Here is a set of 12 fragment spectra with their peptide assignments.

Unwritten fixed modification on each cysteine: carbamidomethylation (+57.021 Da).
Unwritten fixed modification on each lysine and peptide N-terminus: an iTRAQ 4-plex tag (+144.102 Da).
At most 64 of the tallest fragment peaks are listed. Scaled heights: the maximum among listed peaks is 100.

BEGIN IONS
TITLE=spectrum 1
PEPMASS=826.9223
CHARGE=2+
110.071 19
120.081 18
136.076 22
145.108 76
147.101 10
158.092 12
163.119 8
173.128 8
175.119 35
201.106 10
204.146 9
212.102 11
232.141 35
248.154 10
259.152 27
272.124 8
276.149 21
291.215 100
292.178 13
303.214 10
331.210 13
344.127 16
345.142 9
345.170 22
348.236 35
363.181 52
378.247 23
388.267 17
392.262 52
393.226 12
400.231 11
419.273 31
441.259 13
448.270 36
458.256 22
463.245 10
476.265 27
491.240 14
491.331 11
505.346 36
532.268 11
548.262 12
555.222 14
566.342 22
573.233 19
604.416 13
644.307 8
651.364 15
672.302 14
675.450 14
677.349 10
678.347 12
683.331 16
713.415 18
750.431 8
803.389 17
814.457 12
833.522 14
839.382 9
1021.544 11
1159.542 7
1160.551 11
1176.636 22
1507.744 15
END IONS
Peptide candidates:
- SVCGYQTFFAGK | secure, 99%
Modified residues: only the fixed ones | Monoisotopic mass: 1651.8272 Da | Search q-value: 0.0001 | Protein match: N-acetylglucosamine-6-sulfatase (Gns, Q8BFR4) | Location: 130-141
Ions assigned:
291.215 y1
348.236 y2
419.273 y3
566.342 y4
713.415 y5
814.457 y6
232.141 b1
331.210 b2
491.240 b3
548.262 b4
839.382 b6
204.146 a1
303.214 a2
463.245 a3
120.081 imm. F
136.076 imm. Y
145.108 cleaved tag

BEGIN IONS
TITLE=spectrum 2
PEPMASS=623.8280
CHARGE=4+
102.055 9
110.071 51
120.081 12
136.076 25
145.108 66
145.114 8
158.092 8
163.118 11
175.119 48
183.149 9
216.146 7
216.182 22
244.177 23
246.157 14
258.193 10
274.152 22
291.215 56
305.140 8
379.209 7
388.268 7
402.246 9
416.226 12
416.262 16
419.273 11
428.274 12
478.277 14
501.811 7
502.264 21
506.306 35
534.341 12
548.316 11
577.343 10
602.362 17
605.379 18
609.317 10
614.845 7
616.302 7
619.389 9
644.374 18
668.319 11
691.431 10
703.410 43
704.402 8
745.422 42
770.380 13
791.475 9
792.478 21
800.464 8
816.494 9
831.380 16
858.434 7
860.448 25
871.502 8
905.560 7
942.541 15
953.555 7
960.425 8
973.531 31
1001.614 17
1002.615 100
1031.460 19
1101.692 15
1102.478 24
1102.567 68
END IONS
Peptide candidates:
- LLYAVNTHCHADHITGTGVLR | probable, 90%
Modified residues: only the fixed ones | Monoisotopic mass: 2491.2876 Da | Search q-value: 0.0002 | Protein match: Persulfide dioxygenase ETHE1, mitochondrial (Ethe1, Q9DCM0) | Location: 72-92
Ions assigned:
175.119 y1
602.362 y6
703.410 y7
816.494 y8
953.555 y9
258.193 b1
534.341 b3
605.379 b4
770.380 b12(2+)
158.092 y1-NH3
110.071 imm. H
136.076 imm. Y
145.108 cleaved tag

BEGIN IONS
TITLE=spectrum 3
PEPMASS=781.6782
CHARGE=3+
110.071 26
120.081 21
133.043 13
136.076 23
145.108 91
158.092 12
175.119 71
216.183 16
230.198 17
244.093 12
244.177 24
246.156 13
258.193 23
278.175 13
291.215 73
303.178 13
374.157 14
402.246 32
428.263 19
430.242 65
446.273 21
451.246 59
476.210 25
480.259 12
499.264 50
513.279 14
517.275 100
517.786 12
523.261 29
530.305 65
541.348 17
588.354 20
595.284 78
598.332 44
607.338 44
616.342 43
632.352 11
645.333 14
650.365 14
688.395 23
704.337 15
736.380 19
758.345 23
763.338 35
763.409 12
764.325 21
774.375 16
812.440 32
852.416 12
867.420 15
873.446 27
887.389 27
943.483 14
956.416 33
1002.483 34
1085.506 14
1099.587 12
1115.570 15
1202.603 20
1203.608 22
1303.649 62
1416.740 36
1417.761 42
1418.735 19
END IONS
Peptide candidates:
- TYADYESVNECMEGVCK | secure, 99%
Modified residues: only the fixed ones | Monoisotopic mass: 2342.0109 Da | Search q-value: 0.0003 | Protein match: Enhancer of rudimentary homolog (Erh, P84089) | Location: 18-34
Ions assigned:
291.215 y1
451.246 y2
607.338 y4
736.380 y5
867.420 y6
246.156 b1
480.259 b3
595.284 b4
758.345 b5
887.389 b6
956.416 b7-H2O
133.043 imm. C(cam)
136.076 imm. Y
145.108 cleaved tag

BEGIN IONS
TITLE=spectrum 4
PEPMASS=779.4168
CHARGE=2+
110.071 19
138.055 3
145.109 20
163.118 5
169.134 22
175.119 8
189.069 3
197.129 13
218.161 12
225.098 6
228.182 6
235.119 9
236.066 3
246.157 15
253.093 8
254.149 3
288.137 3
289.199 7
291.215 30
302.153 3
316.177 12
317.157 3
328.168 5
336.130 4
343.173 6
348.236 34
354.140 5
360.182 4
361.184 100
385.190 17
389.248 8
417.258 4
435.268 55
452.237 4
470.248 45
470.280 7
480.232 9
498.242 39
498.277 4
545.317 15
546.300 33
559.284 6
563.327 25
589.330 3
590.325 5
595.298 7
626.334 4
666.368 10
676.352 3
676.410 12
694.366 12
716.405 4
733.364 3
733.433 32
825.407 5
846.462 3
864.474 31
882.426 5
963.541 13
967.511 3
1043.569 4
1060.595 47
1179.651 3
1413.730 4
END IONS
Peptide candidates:
- TDHPVMGIQSGK | secure, 99%
Modified residues: only the fixed ones | Monoisotopic mass: 1556.8224 Da | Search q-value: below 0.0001 | Protein match: Enkurin (Enkur, Q6SP97) | Location: 92-103
Ions assigned:
291.215 y1
348.236 y2
435.268 y3
563.327 y4
676.410 y5
733.433 y6
864.474 y7
963.541 y8
1060.595 y9
246.157 b1
361.184 b2
498.242 b3
595.298 b4
694.366 b5
825.407 b6
882.426 b7
417.258 y3-H2O
545.317 y4-H2O
546.300 y4-NH3
716.405 y6-NH3
846.462 y7-H2O
1043.569 y9-NH3
1179.651 y10-H2O
590.325 y10-H2O(2+)
343.173 b2-H2O
480.232 b3-H2O
676.352 b5-H2O
218.161 a1
470.248 a3
666.368 a5
169.134 int PV-CO
189.069 int MG
197.129 int PV
225.098 int DH-CO
235.119 int HP
253.093 int DH
288.137 int VMG
302.153 int MGI
328.168 int PVM
385.190 int PVMG
498.277 int PVMGI
626.334 int PVMGIQ
110.071 imm. H
145.109 cleaved tag

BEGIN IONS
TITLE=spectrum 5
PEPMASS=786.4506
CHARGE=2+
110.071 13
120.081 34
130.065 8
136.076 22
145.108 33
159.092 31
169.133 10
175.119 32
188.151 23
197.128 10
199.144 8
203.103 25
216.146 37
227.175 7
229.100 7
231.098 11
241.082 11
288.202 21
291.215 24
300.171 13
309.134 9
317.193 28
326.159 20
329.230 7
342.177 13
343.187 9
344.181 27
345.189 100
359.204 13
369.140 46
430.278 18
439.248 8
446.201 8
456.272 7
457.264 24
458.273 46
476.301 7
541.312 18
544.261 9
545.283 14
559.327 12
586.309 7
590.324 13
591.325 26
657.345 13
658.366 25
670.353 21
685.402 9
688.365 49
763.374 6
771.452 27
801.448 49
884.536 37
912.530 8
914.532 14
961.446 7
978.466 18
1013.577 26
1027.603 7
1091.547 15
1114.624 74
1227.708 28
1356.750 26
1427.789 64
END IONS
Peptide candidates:
- AEITELILWRPS | secure, 99%
Modified residues: only the fixed ones | Monoisotopic mass: 1570.8841 Da | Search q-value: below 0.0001 | Protein match: Transmembrane protein with metallophosphoesterase domain (Tmppe, D3Z286) | Location: 436-447
Ions assigned:
203.103 y2
359.204 y3
545.283 y4
658.366 y5
771.452 y6
884.536 y7
1013.577 y8
1114.624 y9
1227.708 y10
1356.750 y11
216.146 b1
345.189 b2
458.273 b3
688.365 b5
801.448 b6
914.532 b7
685.402 b10(2+)
342.177 y3-NH3
541.312 b4-H2O
670.353 b5-H2O
188.151 a1
317.193 a2
430.278 a3
227.175 int LI
231.098 int TE
300.171 int LW
343.187 int WR
344.181 int EIT
456.272 int LWR
457.264 int ITEL
159.092 imm. W
145.108 cleaved tag

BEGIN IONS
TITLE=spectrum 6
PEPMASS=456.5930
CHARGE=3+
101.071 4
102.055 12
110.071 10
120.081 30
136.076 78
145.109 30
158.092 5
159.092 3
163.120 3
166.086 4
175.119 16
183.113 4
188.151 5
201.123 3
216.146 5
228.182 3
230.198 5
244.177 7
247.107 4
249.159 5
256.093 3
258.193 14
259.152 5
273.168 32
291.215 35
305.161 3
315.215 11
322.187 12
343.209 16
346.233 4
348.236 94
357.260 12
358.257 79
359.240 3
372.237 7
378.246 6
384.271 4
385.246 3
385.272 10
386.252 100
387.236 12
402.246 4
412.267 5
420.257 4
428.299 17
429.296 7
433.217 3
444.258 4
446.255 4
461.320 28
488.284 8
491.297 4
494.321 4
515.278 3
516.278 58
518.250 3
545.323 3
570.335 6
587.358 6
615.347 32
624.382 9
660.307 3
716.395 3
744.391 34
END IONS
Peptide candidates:
- LEEVEYLGK | secure, 99%
Modified residues: only the fixed ones | Monoisotopic mass: 1366.7588 Da | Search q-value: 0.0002 | Protein match: SPATA31 subfamily H member 1 (Spata31h1, A0A1W2P6U8) | Location: 807-815
Ions assigned:
291.215 y1
348.236 y2
461.320 y3
624.382 y4
258.193 b1
387.236 b2
516.278 b3
615.347 b4
744.391 b5
230.198 a1
359.240 a2
488.284 a3
716.395 a5
102.055 imm. E
136.076 imm. Y
145.109 cleaved tag

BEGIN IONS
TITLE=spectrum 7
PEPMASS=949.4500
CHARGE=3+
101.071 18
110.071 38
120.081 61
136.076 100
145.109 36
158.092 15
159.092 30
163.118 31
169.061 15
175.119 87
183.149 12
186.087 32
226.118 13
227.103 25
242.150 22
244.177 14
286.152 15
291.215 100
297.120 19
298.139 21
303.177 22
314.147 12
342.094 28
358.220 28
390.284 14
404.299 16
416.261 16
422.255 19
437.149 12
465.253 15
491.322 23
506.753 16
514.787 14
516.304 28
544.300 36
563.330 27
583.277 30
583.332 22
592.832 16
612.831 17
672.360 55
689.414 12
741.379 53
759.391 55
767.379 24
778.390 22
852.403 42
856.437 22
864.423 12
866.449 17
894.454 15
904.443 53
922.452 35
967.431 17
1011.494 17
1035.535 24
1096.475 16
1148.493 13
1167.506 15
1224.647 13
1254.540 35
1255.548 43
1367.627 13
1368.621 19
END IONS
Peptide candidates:
- VNWQSYLQGQMISAEDCEFIQR | secure, 99%
Modified residues: only the fixed ones | Monoisotopic mass: 2845.3285 Da | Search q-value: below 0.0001 | Protein match: V-type proton ATPase subunit H (Atp6v1h, Q8BVE3) | Location: 31-52
Ions assigned:
175.119 y1
303.177 y2
416.261 y3
563.330 y4
852.403 y6
967.431 y7
1096.475 y8
1167.506 y9
1254.540 y10
1367.627 y11
244.177 b1
358.220 b2
544.300 b3
672.360 b4
759.391 b5
922.452 b6
1035.535 b7
158.092 y1-NH3
286.152 y2-NH3
741.379 b5-H2O
904.443 b6-H2O
516.304 a3
894.454 a6
186.087 int QG
242.150 int LQ
314.147 int QGQ
437.149 int CEF
101.071 imm. Q
120.081 imm. F
136.076 imm. Y
159.092 imm. W
145.109 cleaved tag
1255.548 y10 M+1
1368.621 y11 M+1

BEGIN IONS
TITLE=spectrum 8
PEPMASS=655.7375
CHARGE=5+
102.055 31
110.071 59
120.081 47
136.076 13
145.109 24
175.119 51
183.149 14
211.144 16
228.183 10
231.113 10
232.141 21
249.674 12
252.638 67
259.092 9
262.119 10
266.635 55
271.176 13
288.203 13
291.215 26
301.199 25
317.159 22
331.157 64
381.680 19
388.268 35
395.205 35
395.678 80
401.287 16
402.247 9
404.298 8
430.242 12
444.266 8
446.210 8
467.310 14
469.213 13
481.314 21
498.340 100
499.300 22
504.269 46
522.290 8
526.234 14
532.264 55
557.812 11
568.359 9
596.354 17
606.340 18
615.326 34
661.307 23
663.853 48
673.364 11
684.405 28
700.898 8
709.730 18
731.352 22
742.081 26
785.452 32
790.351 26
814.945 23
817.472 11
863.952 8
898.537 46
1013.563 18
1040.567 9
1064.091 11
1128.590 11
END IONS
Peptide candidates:
- SYHEEFNPPKEPMKDDITGEPLIR | secure, 99%
Modified residues: only the fixed ones | Monoisotopic mass: 3273.6705 Da | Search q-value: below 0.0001 | Protein match: Adenylate kinase 2, mitochondrial (Ak2, Q9WTP6) | Location: 151-174
Ions assigned:
175.119 y1
288.203 y2
401.287 y3
498.340 y4
249.674 y4(2+)
684.405 y6
785.452 y7
898.537 y8
1013.563 y9
1128.590 y10
700.898 y11(2+)
814.945 y13(2+)
1064.091 y16(2+)
709.730 y16(3+)
742.081 y17(3+)
232.141 b1
395.205 b2
532.264 b3
266.635 b3(2+)
661.307 b4
331.157 b4(2+)
790.351 b5
395.678 b5(2+)
469.213 b6(2+)
526.234 b7(2+)
271.176 y2-NH3
481.314 y4-NH3
504.269 a3
183.149 int PL-CO
211.144 int PL
259.092 int EE
262.119 int FN
402.247 int KE
467.310 int PPK
499.300 int PKE
596.354 int PPKE
731.352 int PMKDD
102.055 imm. E
110.071 imm. H
120.081 imm. F
136.076 imm. Y
145.109 cleaved tag

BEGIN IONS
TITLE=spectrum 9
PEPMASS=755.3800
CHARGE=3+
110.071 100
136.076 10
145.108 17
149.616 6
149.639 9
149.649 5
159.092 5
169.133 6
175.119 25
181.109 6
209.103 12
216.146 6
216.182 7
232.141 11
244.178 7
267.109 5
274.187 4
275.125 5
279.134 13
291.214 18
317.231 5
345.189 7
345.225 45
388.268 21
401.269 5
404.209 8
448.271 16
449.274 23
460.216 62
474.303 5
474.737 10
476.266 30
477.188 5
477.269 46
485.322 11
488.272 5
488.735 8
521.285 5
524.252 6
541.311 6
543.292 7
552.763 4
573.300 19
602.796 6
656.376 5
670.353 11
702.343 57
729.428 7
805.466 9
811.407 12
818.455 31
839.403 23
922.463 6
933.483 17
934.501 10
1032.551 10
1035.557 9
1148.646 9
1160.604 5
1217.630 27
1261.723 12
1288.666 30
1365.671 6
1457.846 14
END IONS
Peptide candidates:
- AEDIEHHAGQVDCALSLVR | secure, 99%
Modified residues: only the fixed ones | Monoisotopic mass: 2263.1137 Da | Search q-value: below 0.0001 | Protein match: Neuroblastoma amplified sequence (Nbas, E9Q411) | Location: 849-867
Ions assigned:
175.119 y1
274.187 y2
474.303 y4
818.455 y7
933.483 y8
1032.551 y9
1160.604 y10
1217.630 y11
1288.666 y12
216.146 b1
345.189 b2
460.216 b3
573.300 b4
702.343 b5
839.403 b6
488.735 b7(2+)
524.252 b8(2+)
552.763 b9(2+)
811.407 a6
181.109 int HA-CO
209.103 int HA
267.109 int EH
275.125 int HH
110.071 imm. H
145.108 cleaved tag

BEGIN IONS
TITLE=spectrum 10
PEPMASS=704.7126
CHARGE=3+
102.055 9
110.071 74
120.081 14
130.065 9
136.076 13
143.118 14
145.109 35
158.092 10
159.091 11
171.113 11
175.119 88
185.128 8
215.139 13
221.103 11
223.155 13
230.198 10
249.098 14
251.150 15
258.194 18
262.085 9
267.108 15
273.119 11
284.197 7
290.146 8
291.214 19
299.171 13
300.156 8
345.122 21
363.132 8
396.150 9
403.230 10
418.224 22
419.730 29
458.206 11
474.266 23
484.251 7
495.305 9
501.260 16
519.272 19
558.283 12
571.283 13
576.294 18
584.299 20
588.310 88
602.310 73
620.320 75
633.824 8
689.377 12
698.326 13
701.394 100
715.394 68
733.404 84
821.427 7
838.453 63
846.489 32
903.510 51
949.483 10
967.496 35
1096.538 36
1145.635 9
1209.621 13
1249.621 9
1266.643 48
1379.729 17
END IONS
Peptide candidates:
- ICTTLIGLEEHLNALDR | secure, 99%
Modified residues: only the fixed ones | Monoisotopic mass: 2111.1167 Da | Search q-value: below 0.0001 | Protein match: Triokinase/FMN cyclase (Tkfc, Q8VC30) | Location: 381-397
Ions assigned:
175.119 y1
290.146 y2
403.230 y3
474.266 y4
588.310 y5
701.394 y6
838.453 y7
419.730 y7(2+)
967.496 y8
484.251 y8(2+)
1096.538 y9
1209.621 y10
1266.643 y11
633.824 y11(2+)
1379.729 y12
258.194 b1
418.224 b2
519.272 b3
620.320 b4
733.404 b5
846.489 b6
903.510 b7
1145.635 b9
158.092 y1-NH3
273.119 y2-NH3
571.283 y5-NH3
821.427 y7-NH3
949.483 y8-H2O
1249.621 y11-NH3
501.260 b3-H2O
602.310 b4-H2O
715.394 b5-H2O
230.198 a1
143.118 int IG-CO
171.113 int IG
185.128 int AL
215.139 int TL
223.155 int HL-CO
249.098 int EH-H2O
251.150 int HL
262.085 int CT
267.108 int EH
284.197 int LIG
299.171 int LNA
300.156 int GLE
345.122 int CTT-H2O
363.132 int CTT
396.150 int EEH
102.055 imm. E
110.071 imm. H
145.109 cleaved tag

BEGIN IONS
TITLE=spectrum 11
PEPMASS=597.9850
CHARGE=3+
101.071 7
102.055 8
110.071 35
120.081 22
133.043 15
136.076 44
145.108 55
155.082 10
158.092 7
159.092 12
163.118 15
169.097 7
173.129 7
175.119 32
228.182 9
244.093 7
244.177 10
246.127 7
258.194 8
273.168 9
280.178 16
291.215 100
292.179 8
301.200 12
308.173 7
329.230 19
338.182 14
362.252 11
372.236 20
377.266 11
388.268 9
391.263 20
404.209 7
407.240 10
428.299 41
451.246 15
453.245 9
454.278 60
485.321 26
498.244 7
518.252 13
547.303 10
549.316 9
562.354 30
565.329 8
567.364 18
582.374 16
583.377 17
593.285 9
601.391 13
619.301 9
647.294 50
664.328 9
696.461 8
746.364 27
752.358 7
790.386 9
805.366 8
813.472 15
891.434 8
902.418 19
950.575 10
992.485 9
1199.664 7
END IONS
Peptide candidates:
- YPGMPAFAPDKPGR | probable, 90%
Modified residues: only the fixed ones | Monoisotopic mass: 1790.9381 Da | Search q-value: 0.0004 | Protein match: Serum paraoxonase/lactonase 3 (Pon3, Q62087) | Location: 71-84
Ions assigned:
175.119 y1
601.391 y4
301.200 y4(2+)
813.472 y6
407.240 y6(2+)
1199.664 y10
308.173 b1
593.285 b4
158.092 y1-NH3
583.377 y4-H2O
280.178 a1
120.081 imm. F
136.076 imm. Y
145.108 cleaved tag

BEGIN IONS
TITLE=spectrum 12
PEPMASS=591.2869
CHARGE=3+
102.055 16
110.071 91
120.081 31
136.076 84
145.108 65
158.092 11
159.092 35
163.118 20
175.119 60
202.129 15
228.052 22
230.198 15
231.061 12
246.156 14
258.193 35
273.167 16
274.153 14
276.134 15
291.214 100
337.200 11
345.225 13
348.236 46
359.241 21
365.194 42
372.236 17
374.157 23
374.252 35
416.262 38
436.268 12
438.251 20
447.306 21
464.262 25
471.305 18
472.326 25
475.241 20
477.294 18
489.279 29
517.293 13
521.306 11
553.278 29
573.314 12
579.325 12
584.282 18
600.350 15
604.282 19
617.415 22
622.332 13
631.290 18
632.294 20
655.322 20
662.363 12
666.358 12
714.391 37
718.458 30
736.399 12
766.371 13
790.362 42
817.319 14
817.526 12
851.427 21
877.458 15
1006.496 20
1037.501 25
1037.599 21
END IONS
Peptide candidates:
- LWEQSGHWEHYR | secure, 99%
Modified residues: only the fixed ones | Monoisotopic mass: 1770.8348 Da | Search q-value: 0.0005 | Protein match: Threonine--tRNA ligase, mitochondrial (Tars2, Q3UQ84) | Location: 366-377
Ions assigned:
175.119 y1
475.241 y3
604.282 y4
790.362 y5
258.193 b1
573.314 b3
158.092 y1-NH3
230.198 a1
102.055 imm. E
110.071 imm. H
136.076 imm. Y
159.092 imm. W
145.108 cleaved tag

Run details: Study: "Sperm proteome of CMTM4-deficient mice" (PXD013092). This one is from Mus musculus. Experimental condition: material: sperm; itraq mix: Cmtm4 knockout and wild type. Proteolysis was carried out with trypsin. Analysis was carried out on Q Exactive.